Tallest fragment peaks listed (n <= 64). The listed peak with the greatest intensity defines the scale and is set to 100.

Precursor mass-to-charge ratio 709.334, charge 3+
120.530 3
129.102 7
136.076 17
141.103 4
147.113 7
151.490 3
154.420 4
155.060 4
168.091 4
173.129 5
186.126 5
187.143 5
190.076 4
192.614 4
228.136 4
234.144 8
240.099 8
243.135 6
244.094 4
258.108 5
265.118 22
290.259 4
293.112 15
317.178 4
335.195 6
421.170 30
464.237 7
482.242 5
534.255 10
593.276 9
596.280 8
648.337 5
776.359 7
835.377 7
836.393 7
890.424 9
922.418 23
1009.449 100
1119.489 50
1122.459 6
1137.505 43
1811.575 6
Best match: YEQLLENVQSSNQEETSK
Estimated probability: 99%
Modifications: none
Chemical formula: C88H140N24O37
Calculated monoisotopic mass: 2124.9811 Da
Intensity explained: 81%
Bonds covered: 13 of 17
Order taken from the database: Y1-E2, L5-N7, N12-Q13
Fragment assignments:
120.530 3 unknown
129.102 7 y1-H2O
136.076 17 immonium Y
141.103 4 unknown
147.113 7 y1
151.490 3 unknown
154.420 4 unknown
155.060 4 unknown
168.091 4 unknown
173.129 5 unknown
186.126 5 unknown
187.143 5 unknown
190.076 4 unknown
192.614 4 unknown
228.136 4 internal VQ
234.144 8 y2
240.099 8 internal EQ-H2O
243.135 6 internal LE
244.094 4 internal EN
258.108 5 internal EQ
265.118 22 a2
290.259 4 unknown
293.112 15 b2
317.178 4 y3-H2O
335.195 6 y3
421.170 30 b3
464.237 7 y4
482.242 5 unknown
534.255 10 b4
593.276 9 y5
596.280 8 unknown
648.337 5 unknown
776.359 7 unknown
835.377 7 y7
836.393 7 unknown
890.424 9 b7
922.418 23 y8
1009.449 100 y9
1119.489 50 y10-H2O
1122.459 6 unknown
1137.505 43 y10
1811.575 6 unknown

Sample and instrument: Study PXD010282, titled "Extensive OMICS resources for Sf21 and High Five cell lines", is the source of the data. The study's record names Spodoptera frugiperda and Trichoplusia ni. Sample details: strain: High Five; material: cells; extract: tryptic peptides, high pH reversed-phase prefractionated; method: MaxQuant Andromeda peak list, HCD FTMS. The proteins had been digested by trypsin. Fragment peaks have been charge-reduced to 1+ wherever their charge could be determined.